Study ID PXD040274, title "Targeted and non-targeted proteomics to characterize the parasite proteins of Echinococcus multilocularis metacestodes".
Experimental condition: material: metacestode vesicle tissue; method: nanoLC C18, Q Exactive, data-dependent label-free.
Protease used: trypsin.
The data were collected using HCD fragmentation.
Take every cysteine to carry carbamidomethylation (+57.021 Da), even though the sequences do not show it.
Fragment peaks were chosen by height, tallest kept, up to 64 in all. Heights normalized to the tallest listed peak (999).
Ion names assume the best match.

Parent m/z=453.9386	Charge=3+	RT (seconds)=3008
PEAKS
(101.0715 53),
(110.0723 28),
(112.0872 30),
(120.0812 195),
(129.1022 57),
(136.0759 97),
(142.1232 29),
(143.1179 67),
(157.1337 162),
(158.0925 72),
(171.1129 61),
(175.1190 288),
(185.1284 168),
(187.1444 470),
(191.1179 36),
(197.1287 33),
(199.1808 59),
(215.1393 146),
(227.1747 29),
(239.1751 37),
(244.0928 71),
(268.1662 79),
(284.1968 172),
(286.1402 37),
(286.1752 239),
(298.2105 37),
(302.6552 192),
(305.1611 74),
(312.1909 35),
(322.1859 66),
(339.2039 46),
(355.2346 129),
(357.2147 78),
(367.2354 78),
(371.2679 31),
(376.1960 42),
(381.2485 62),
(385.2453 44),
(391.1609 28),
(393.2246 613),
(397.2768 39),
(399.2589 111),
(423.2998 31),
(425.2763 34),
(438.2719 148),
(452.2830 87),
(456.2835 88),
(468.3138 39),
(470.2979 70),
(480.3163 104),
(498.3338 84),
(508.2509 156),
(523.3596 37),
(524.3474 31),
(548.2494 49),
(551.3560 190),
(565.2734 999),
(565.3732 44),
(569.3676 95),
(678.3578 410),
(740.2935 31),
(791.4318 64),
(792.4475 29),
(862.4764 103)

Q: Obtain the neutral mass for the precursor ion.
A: (m/z − 1.00728) × 3 = 1358.794 Da.

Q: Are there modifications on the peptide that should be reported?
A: None.

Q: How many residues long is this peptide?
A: Residue count: 13.

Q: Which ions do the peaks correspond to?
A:
175.12 y1 +R
322.19 y2 +F
393.22 y3 +A
508.25 y4 +D
565.27 y5 +G
678.36 y6 +I
791.43 y7 +I
862.48 y8 +A
215.14 b2 +TI
286.18 b3 +A
399.26 b4 +L
498.33 b5 +V
569.37 b6 +A
158.09 y1-NH3
305.16 y2-NH3
376.20 y3-NH3
548.25 y5-NH3
197.13 b2-H2O
268.17 b3-H2O
381.25 b4-H2O
480.32 b5-H2O
551.36 b6-H2O
187.14 a2
371.27 a4
143.12 int(VA-CO)
157.13 int(IA-CO)
171.11 int(VA)
185.13 int(IA)
199.18 int(II-CO)
227.17 int(II)
244.09 int(GDA)
284.20 int(ALV)
286.14 int(IGD)
298.21 int(IAL)
355.23 int(ALVA)
391.16 int(GDAF)
112.09 imm(R-NH3)
120.08 imm(F)

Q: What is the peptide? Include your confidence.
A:
1. TIALVAIIGDAFR (firm)

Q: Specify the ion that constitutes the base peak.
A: The identity of the m/z 565.2734 peak is y5: the last 5 residues (GDAFR), charge 1+.

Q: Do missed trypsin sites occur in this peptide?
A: Missed sites: 0.

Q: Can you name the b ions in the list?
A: b2, b3, b4, b5 and b6.